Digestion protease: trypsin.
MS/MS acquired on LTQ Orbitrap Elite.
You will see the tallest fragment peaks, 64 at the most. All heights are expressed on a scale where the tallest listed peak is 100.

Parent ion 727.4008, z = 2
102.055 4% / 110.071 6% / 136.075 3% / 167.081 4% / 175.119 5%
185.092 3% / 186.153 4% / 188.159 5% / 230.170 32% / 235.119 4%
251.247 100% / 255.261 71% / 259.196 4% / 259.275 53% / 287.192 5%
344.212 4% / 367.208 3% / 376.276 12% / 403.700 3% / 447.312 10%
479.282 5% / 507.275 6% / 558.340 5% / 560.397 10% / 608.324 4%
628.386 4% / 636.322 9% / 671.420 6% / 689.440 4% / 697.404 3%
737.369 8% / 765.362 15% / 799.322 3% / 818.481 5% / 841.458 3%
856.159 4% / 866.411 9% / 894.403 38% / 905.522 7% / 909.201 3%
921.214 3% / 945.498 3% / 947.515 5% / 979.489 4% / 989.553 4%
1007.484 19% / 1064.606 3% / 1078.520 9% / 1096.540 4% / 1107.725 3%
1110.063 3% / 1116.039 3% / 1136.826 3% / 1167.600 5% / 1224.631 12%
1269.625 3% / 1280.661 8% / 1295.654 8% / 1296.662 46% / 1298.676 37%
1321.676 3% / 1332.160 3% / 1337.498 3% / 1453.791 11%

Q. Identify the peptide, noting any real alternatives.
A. [+229.1629]-GGYEEELAK[+229.1629], 0.99

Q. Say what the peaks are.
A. 102.055 -> Imm-E, 136.075 -> Imm-Y, 230.170 -> tag ion, 259.196 -> a1, 287.192 -> b1, 344.212 -> b2, 376.276 -> y1, 447.312 -> y2, 479.282 -> a3, 507.275 -> b3, 560.397 -> y3, 608.324 -> a4, 636.322 -> b4, 671.420 -> y4-H2O, 689.440 -> y4, 737.369 -> a5, 765.362 -> b5, 818.481 -> y5, 866.411 -> a6, 894.403 -> b6, 947.515 -> y6, 979.489 -> a7, 1007.484 -> b7, 1078.520 -> b8, 1167.600 -> y8, 1453.791 -> precursor

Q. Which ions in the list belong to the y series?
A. y1, y2, y3, y4, y5, y6 and y8.

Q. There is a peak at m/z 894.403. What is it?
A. m/z 894.403 is assigned as b6, that is, the first 6 residues (GGYEEE), charge 1+.

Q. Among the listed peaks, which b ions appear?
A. b1, b2, b3, b4, b5, b6, b7 and b8.

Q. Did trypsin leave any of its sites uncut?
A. No missed sites.